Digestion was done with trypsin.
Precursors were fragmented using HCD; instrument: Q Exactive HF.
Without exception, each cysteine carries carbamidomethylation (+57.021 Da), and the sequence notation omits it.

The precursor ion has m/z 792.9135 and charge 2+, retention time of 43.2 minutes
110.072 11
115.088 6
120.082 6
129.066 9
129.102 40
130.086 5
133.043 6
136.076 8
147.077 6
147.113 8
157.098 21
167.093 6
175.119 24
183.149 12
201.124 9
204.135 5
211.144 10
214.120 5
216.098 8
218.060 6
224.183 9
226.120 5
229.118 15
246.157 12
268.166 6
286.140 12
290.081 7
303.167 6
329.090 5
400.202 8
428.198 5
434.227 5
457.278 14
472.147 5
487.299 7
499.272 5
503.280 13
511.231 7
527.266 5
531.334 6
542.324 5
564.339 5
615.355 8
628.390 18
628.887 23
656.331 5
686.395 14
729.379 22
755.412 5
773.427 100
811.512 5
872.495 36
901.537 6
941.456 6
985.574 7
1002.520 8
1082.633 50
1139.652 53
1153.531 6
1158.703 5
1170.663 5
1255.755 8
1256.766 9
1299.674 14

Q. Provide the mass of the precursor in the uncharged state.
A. Neutral mass: 1583.812 Da; formula: (m/z − 1.00728) × 2.

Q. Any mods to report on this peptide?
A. No, nothing to report.

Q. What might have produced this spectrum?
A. GVECGPLVSAQQLAR
Reliability: confident
Not ruled out: none

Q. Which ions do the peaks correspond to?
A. y7 at 773.427 | y11 at 1139.652 | y10 at 1082.633 | a2 at 129.102 | y8 at 872.495 | y1 at 175.119 | b2 at 157.098 | internal VE at 229.118 | y6 at 686.395 | y12 at 1299.674 | y2 at 246.157 | internal PL-CO at 183.149 | b3 at 286.140 | internal PL at 211.144 | internal VE-CO at 201.124 | y5 at 615.355 | y9 at 985.574 | y4 at 487.299 | internal EC at 290.081 | imm. C(cam) at 133.043 | internal GPL at 268.166 | internal CG at 218.060 | internal CGPL at 428.198 | y7-H2O at 755.412

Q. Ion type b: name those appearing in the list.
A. b2 and b3.

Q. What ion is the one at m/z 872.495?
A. m/z 872.495 is labelled y8, which refers to the last 8 residues (VSAQQLAR), charge 1+.